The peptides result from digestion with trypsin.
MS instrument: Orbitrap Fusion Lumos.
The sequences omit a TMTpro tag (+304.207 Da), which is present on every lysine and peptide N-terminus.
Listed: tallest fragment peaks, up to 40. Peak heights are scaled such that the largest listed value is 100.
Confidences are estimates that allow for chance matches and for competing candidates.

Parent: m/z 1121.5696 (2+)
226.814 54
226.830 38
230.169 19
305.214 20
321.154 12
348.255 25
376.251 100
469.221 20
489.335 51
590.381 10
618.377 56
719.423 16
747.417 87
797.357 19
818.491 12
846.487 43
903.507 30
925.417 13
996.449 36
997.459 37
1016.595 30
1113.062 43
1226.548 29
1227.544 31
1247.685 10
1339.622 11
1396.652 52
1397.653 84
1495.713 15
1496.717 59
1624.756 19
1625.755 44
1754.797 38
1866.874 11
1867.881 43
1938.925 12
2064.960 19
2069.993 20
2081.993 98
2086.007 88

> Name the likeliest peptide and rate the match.
#1 ALEEVGLTEAQAQEMYR 0.99

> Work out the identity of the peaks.
b(1)	376.251
b(4)	747.417
y(12) iso1	1397.653
b(3)	618.377
y(12)	1396.652
b(2)	489.335
precursor-17^2	1113.062
b(5)	846.487
y(8) iso1	997.459
y(8)	996.449
y(10) iso1	1227.544
b(6)	903.507
b(7)	1016.595
y(10)	1226.548
a(1)	348.255
whole tag	305.214
y(3)	469.221
y(14)	1624.756
y(6)	797.357
a(4)	719.423
y(13)	1495.713
y(7)	925.417
y(2)-17	321.154
a(5)	818.491
y(16)	1866.874
y(11)	1339.622
a(3)	590.381

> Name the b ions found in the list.
b1, b2, b3, b4, b5, b6 and b7.

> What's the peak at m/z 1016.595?
It is b(7) at m/z 1016.595: the first 7 residues (ALEEVGL), charge 1+.